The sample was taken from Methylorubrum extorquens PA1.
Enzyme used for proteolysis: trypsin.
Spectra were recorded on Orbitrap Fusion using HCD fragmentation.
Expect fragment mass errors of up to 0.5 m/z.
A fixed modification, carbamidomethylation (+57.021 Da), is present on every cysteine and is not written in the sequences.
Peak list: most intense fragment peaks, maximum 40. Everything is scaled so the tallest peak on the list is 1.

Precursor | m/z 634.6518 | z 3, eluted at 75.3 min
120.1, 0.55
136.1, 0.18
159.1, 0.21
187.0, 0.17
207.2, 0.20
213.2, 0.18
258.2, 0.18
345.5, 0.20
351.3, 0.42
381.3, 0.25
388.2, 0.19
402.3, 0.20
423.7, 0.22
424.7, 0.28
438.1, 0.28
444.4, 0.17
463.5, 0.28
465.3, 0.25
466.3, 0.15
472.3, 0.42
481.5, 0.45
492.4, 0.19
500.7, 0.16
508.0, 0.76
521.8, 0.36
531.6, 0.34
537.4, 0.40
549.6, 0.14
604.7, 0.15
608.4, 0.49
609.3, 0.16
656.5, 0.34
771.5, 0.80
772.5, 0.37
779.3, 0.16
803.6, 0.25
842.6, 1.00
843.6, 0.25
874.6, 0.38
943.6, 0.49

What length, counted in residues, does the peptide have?
It has 18 residues.

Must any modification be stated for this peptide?
No, there is none to report.

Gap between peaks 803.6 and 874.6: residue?
The spacing of 71.0 matches alanine (A), whose residue mass is 71.0.

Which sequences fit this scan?
SSRIPDFASVAYAADGFK
Confidence: confident
Not ruled out: none

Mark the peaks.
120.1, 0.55 F immonium
136.1, 0.18 Y immonium
159.1, 0.21 ?
187.0, 0.17 ?
207.2, 0.20 ?
213.2, 0.18 ?
258.2, 0.18 ?
345.5, 0.20 ?
351.3, 0.42 y3
381.3, 0.25 ?
388.2, 0.19 ?
402.3, 0.20 b7(2+)
423.7, 0.22 ?
424.7, 0.28 ?
438.1, 0.28 b8(2+)
444.4, 0.17 b4
463.5, 0.28 ?
465.3, 0.25 ?
466.3, 0.15 y4
472.3, 0.42 b9-18(2+)
481.5, 0.45 b9(2+)
492.4, 0.19 ?
500.7, 0.16 ?
508.0, 0.76 ?
521.8, 0.36 ?
531.6, 0.34 ?
537.4, 0.40 y5
549.6, 0.14 ?
604.7, 0.15 ?
608.4, 0.49 y6
609.3, 0.16 y6 M+1
656.5, 0.34 b6
771.5, 0.80 y7
772.5, 0.37 y7 M+1
779.3, 0.16 ?
803.6, 0.25 b7
842.6, 1.00 y8
843.6, 0.25 y8 M+1
874.6, 0.38 b8
943.6, 0.49 b9-18